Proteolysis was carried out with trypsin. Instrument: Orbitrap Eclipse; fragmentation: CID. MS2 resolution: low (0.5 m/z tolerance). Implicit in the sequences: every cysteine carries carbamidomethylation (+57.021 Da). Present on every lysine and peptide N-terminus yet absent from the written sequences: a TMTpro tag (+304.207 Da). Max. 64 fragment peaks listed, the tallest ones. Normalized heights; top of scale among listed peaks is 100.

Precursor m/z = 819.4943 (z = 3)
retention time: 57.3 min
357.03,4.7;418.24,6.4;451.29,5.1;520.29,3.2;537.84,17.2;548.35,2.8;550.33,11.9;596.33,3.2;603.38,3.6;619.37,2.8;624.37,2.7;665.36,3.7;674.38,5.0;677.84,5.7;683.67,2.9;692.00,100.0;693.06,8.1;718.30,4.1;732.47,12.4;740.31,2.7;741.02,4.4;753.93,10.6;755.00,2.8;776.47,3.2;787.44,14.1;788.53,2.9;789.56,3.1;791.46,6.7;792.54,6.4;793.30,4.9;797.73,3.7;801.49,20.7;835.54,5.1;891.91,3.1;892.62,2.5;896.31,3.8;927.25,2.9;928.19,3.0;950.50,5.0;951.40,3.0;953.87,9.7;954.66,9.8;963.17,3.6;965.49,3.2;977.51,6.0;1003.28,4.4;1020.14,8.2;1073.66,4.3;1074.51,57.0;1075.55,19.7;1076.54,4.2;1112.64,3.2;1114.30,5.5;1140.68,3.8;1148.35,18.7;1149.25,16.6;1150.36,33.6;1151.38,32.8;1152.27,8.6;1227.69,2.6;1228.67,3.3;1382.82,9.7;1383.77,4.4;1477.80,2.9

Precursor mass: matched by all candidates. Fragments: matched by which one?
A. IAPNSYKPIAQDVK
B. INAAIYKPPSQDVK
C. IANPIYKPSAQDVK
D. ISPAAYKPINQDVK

Answer: B
In terms of matched b and y ions, the counts are 19 for A, 24 for B, 14 for C and 11 for D.

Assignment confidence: 99%
Identified fragments:
  451.29 y1
  550.33 y2
  665.36 y3
  977.51 y6
  1074.51 y7
  537.84 y7^2+
  753.93 y8^2+
  835.54 y9^2+
  891.91 y10^2+
  963.17 y12^2+
  1020.14 y13^2+
  418.24 b1
  603.38 b3
  674.38 b4
  787.44 b5
  950.50 b6
  1382.82 b7
  692.00 b7^2+
  776.47 y4-NH3
  953.87 b12^2+ or y12-H2O^2+
  788.53 b5 iso1
  951.40 b6 iso1
  1075.55 y7 iso1
  1383.77 b7 iso1